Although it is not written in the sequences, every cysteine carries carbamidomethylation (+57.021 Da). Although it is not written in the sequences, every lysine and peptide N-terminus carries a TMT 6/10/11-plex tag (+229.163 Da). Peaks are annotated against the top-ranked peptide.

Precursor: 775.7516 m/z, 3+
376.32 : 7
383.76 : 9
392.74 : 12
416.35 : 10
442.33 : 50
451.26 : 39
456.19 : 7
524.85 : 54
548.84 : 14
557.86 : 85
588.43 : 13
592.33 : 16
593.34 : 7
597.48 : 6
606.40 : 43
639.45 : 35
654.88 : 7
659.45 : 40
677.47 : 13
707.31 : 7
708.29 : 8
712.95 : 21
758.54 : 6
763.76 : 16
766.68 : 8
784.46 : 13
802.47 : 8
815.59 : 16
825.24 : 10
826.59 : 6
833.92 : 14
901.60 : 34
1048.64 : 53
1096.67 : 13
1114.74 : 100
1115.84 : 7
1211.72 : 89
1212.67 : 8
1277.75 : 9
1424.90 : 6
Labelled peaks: -
Interpretation: unassigned

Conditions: Sample: Homo sapiens. Sample conditions: run type: fraction series; strain: Jurkat; material: cells; health: T-cell acute lymphoblastic leukemia cell line; time: 4 hours; tmt channels: vehicle (DMSO) x3, ALV1 1 µM, ALV2 1 µM; fraction: 12. The digestion used trypsin. Data were collected with CID fragmentation on Orbitrap Fusion Lumos. Expect fragment mass errors of up to 0.5 m/z.